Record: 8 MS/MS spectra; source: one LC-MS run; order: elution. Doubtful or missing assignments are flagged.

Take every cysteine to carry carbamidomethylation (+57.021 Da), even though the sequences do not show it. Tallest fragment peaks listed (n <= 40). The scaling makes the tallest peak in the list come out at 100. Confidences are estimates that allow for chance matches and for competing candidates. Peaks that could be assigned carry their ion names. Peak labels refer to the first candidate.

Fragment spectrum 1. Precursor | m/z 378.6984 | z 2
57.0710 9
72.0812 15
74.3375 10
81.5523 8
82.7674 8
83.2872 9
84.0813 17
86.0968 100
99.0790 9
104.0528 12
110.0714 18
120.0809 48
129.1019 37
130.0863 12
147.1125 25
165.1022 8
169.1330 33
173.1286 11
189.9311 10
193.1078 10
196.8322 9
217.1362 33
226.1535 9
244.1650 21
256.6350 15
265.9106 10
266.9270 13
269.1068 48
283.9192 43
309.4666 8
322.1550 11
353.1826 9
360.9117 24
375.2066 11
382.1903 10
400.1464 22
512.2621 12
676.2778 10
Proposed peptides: unknown

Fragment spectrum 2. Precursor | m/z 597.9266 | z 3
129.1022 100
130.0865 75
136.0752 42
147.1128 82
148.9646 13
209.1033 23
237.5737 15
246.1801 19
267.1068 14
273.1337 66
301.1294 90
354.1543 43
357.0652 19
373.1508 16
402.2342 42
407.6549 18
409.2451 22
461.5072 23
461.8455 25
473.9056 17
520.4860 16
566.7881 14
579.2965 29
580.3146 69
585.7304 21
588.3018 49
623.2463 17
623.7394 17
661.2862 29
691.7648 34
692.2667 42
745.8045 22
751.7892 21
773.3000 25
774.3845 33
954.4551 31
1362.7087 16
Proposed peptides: none found

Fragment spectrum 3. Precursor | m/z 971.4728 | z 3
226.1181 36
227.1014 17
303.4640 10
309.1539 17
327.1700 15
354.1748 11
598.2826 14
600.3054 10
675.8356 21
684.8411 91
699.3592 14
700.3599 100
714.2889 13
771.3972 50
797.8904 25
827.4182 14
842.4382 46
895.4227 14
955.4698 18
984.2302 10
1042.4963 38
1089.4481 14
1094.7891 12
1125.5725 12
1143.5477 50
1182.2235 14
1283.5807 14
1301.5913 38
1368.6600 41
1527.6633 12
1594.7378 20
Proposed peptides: not identified

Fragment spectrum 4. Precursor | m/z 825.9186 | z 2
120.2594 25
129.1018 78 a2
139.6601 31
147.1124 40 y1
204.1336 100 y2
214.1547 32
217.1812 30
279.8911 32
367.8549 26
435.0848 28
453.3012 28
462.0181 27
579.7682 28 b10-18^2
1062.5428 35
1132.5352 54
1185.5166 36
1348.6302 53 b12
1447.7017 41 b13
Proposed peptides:
  VGDEEREITFTAVGK | 60%
  none of these | 40%

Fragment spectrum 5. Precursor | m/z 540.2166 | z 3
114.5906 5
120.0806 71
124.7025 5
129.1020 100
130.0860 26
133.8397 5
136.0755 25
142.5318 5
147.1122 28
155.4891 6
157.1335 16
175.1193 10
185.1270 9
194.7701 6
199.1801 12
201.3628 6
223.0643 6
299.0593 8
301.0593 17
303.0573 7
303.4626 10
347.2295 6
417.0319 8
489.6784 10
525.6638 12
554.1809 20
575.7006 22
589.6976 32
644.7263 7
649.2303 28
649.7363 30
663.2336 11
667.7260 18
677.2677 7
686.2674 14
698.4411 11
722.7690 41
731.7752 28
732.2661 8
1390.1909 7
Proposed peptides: no peptide assigned

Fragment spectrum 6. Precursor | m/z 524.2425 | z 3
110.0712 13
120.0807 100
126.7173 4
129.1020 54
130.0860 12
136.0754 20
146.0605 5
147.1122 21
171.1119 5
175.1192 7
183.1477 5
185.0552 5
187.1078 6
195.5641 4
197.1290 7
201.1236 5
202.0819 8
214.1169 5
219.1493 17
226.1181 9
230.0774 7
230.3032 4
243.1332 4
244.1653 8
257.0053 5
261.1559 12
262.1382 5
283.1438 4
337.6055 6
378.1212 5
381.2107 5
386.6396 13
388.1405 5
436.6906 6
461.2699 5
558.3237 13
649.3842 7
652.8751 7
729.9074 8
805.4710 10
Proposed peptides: no reliable match

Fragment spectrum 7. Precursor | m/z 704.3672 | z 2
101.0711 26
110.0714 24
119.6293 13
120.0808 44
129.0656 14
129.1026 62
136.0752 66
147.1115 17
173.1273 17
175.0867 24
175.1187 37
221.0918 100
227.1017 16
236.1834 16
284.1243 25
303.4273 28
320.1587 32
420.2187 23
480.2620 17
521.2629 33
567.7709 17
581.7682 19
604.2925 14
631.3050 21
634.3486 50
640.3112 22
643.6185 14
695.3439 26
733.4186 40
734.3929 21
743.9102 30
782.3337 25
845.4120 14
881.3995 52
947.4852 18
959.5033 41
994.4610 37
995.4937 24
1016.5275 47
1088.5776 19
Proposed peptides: no reliable match

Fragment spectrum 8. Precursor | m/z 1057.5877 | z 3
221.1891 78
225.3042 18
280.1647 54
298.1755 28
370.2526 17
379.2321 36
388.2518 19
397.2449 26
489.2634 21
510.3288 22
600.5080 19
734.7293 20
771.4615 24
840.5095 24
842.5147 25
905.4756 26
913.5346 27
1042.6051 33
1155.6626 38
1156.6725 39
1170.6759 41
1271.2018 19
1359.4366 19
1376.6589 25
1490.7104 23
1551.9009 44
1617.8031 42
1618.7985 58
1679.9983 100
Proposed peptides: unidentified

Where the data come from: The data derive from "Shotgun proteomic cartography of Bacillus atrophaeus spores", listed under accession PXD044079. Derived from Bacillus atrophaeus ATCC 9372. Sample conditions: strain: ATCC 9372; material: spores; extract: SDS-PAGE single band, trypsin digest. The protein sample was treated with trypsin for digestion. The mass spectrometer was Q Exactive HF.